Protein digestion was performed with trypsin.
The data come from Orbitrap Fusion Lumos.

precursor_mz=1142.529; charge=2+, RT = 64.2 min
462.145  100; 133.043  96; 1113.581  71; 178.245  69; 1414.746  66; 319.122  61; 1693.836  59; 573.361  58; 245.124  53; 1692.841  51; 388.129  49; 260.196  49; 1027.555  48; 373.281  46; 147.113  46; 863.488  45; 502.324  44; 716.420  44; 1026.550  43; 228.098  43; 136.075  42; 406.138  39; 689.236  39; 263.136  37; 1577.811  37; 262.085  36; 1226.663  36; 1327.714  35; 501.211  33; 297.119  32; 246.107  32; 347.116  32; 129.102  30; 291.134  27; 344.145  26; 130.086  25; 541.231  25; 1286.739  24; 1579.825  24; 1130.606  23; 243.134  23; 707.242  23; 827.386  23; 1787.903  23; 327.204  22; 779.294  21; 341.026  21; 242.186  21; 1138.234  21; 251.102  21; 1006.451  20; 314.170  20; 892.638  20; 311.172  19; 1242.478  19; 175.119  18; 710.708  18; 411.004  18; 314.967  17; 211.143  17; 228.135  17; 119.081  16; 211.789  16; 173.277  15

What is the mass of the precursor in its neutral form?
2283.043 Da, where the mass equals 2 times (m/z − 1.00728).

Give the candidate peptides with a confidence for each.
SGTC(+57.02)WDYSTLSYFE(+14.02)AEILK - 90%

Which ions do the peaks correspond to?
129.102 y1-H2O
130.086 y1-NH3
133.043 Imm-C(cam)
136.075 Imm-Y
147.113 y1
228.098 b3-H2O
242.186 y2-H2O
243.134 internal-EI
246.107 b3
251.102 internal-YS
260.196 y2
262.085 internal-TC(+57.02)
291.134 internal-FE(+14.02)
314.170 internal-AEI
319.122 internal-C(+57.02)W-CO
344.145 internal-E(+14.02)AE
347.116 internal-C(+57.02)W
373.281 y3
388.129 b4-H2O
406.138 b4
462.145 internal-C(+57.02)WD
502.324 y4
541.231 internal-SYFE(+14.02)
573.361 y5
689.236 b6-H2O
707.242 b6
716.420 y6
863.488 y7
1026.550 y8
1027.555 y8 isotope
1113.581 y9
1226.663 y10
1327.714 y11
1414.746 y12
1577.811 y13
1692.841 y14
1693.836 y14 isotope

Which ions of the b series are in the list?
b3, b4 and b6.